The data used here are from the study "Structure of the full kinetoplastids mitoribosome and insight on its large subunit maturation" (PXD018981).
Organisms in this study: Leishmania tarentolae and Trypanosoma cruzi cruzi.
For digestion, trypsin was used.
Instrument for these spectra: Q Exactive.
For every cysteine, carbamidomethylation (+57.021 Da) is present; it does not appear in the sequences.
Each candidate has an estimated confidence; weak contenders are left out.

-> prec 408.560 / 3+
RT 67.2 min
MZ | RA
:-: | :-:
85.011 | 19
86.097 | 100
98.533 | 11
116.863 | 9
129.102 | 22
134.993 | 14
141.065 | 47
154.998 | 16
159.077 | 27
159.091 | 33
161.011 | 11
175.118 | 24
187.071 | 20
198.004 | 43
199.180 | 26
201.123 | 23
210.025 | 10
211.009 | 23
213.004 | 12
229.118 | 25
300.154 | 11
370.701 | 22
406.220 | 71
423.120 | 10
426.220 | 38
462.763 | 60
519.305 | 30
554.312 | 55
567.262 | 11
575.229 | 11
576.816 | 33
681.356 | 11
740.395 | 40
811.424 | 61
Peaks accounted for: 175.118 (y1+ +R); 426.220 (y3+ +NH); 554.312 (y4+ +K); 740.395 (y5+ +W); 370.701 (y5++); 811.424 (y6+ +A); 406.220 (y6++); 462.763 (y7++ +L); 519.305 (y8++ +L); 576.816 (y9++ +D); 187.071 (b2+ +AD); 300.154 (b3+ +L); 159.077 (a2+); 201.123 (internal-DL-CO); 229.118 (internal-DL); 86.097 (immonium L/I); 159.091 (immonium W)
Likeliest peptide: ADLLAWKNHR
Chance of being right: 0.99
Runners-up: none
Formula: C55H86N18O14; Theoretical neutral mass: 1222.6571 Da; Share of listed intensity explained: 69%; Bond coverage: 8 of 9; Observed mass: 1222.658 Da